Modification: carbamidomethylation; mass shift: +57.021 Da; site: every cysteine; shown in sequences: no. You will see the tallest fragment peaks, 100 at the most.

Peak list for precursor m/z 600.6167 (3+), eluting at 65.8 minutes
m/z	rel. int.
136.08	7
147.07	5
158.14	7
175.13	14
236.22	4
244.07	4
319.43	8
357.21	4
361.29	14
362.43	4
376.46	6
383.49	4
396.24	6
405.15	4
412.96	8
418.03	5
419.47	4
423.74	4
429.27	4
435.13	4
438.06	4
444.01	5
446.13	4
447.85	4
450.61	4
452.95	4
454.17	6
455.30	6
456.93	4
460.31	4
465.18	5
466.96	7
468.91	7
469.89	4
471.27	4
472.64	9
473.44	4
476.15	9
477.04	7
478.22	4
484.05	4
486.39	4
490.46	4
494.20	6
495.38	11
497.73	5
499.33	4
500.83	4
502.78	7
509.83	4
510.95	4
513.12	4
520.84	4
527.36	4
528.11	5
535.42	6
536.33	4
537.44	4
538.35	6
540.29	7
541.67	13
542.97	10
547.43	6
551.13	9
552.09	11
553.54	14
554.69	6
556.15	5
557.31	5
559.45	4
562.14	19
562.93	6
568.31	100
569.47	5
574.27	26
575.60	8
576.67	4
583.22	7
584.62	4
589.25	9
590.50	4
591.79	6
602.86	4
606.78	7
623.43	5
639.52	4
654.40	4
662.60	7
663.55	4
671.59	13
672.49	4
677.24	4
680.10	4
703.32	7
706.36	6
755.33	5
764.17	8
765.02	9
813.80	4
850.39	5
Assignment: GTRRPS(ph)NTFNLDADR (55%); alternatively GTRRPSNT(ph)FNLDADR (30%); alternatively GT(ph)RRPSNTFNLDADR (15%)
Positional isomers that this scan does not fully resolve.
Protein match: Low-affinity phosphate transporter PHO91 (PHO91, P27514)
Species: Saccharomyces cerevisiae
Precursor neutral mass: 1798.828 Da
Annotation for the leading candidate:
- y1, 175.13
- y3, 361.29
- y4, 476.15
- y5, 589.25
- y6, 703.32
- y7, 850.39
- b4, 471.27
- b6-H3PO4^2, 319.43
- b12-H3PO4^2, 671.59
- y3+i, 362.43

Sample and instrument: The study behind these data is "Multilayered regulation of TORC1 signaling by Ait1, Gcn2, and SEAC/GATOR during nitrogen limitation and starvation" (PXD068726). Biological source: Saccharomyces cerevisiae. Protease: trypsin. Mass spectrometer: Orbitrap Fusion Lumos. Expect fragment mass errors of up to 0.5 m/z.